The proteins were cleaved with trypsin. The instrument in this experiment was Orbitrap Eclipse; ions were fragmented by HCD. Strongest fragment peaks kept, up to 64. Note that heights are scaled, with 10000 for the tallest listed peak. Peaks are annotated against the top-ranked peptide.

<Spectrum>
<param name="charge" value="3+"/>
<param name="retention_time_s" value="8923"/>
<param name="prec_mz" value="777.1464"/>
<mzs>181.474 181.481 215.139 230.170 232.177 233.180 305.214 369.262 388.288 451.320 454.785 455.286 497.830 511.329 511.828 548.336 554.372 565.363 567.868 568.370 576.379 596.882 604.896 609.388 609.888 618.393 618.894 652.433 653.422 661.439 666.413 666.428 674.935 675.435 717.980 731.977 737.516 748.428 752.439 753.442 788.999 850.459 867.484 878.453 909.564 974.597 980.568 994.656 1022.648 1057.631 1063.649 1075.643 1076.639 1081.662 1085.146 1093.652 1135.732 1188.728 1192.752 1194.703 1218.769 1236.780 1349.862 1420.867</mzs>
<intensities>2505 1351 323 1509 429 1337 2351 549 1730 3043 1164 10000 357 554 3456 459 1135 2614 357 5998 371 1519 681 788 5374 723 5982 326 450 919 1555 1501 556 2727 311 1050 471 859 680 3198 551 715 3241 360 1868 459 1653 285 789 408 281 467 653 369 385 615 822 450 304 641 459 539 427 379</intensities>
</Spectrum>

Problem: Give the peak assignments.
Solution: 451.320 [y1] | 565.363 [y2] | 666.413 [y3] | 753.442 [y4] | 867.484 [y5] | 980.568 [y6] | 1093.652 [y7] | 1194.703 [y8] | 1420.867 [y10] | 737.516 [b1] | 369.262 [b1^2+] | 909.564 [b3] | 455.286 [b3^2+] | 1022.648 [b4] | 511.828 [b4^2+] | 1135.732 [b5] | 568.370 [b5^2+] | 1236.780 [b6] | 618.894 [b6^2+] | 1349.862 [b7] | 675.435 [b7^2+] | 731.977 [b8^2+] | 788.999 [b9^2+] | 548.336 [y2-NH3] | 850.459 [y5-NH3] | 1075.643 [y7-H2O] | 1218.769 [b6-H2O] | 609.888 [b6-H2O^2+] | 666.428 [b7-H2O^2+] | 994.656 [a4] | 215.139 [int. LT] | 305.214 [cleaved tag]

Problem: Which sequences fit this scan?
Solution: [TMTpro]-K[TMTpro]GDILTLLNSTNK[TMTpro]
Posterior probability: 99%

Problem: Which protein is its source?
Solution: Spectrin alpha chain, non-erythrocytic 1 (SPTAN1, Q13813, Homo sapiens), residues 990 to 1002 (not unique: other genes encoding it, 1).

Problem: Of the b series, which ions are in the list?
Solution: b1, b3, b4, b5, b6, b7, b8 and b9.

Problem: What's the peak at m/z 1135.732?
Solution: The peak at m/z 1135.732 is the ion b5, which here means the first 5 residues (KGDIL), charge 1+.

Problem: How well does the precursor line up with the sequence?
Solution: Taking 777.1472 as the calculated m/z, the error equals -1.1 ppm.